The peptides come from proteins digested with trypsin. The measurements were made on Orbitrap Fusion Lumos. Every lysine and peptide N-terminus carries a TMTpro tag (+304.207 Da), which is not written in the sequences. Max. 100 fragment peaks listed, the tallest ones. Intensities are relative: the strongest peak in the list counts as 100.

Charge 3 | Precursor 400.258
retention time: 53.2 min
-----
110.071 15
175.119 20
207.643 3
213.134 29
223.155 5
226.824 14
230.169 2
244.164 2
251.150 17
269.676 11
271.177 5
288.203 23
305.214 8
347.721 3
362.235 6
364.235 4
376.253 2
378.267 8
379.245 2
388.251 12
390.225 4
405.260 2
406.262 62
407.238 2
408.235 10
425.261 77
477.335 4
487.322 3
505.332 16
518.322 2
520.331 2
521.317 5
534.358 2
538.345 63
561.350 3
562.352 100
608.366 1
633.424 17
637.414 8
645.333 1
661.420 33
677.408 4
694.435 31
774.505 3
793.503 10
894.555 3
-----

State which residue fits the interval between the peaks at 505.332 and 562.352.
The gap comes to 57.020. The residue that fits is glycine (G), residue mass 57.021.

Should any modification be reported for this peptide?
Nope.

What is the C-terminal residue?
Arginine, i.e. R.

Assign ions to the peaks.
y(1)	175.119
y(2)	288.203
y(3)	425.261
y(3) 2+	213.134
y(4)	538.345
y(4) 2+	269.676
y(5)	637.414
y(6)	694.435
y(6) 2+	347.721
y(7)	793.503
b(1)	406.262
b(2)	505.332
b(3)	562.352
b(4)	661.420
b(5)	774.505
y(2)-NH3	271.177
y(3)-NH3	408.235
y(4)-H2O	520.331
y(4)-NH3	521.317
y(6)-NH3	677.408
b(2)-H2O	487.322
a(1)	378.267
a(2)	477.335
a(3)	534.358
a(4)	633.424
internal-IH-CO	223.155
internal-IH	251.150
internal-IHL	364.235
internal-GVIH	407.238
Imm-H	110.071
cleaved tag	305.214

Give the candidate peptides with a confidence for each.
TVGVIHLR (confidence 0.99)

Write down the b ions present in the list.
b1, b2, b3, b4 and b5.

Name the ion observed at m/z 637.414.
m/z 637.414: y(5), the last 5 residues (VIHLR), charge 1+.

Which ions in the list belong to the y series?
y1, y2, y3, y4, y5, y6 and y7.